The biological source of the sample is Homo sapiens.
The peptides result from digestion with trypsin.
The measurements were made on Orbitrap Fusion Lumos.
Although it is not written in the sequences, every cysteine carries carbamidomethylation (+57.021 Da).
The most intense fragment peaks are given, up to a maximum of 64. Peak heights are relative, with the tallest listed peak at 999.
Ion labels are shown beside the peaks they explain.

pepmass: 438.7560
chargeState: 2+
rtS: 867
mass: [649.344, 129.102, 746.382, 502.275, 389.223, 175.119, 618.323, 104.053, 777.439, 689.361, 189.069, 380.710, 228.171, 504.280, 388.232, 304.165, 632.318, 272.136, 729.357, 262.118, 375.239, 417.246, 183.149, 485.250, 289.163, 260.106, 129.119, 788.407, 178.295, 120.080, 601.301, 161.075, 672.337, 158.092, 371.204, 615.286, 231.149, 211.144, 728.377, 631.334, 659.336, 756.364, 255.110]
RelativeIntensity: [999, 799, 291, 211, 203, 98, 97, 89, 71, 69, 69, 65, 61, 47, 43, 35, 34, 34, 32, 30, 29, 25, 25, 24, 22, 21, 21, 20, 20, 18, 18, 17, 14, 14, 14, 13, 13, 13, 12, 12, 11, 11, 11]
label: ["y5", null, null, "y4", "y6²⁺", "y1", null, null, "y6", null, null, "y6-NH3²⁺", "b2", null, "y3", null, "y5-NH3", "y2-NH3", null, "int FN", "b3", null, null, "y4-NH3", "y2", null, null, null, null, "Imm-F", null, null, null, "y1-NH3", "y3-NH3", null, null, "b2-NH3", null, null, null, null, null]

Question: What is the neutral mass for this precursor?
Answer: 875.497 Da, where the mass equals 2 times (m/z − 1.00728).

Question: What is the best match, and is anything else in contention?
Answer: {"VKFNVNR": 0.99}
Likely also present: MGANSLER, 2+, precursor 439.21. Ions: b2 189.069, b3 260.106, y3 417.246, y4 504.280, y5 618.323, y6 689.361, y7 746.382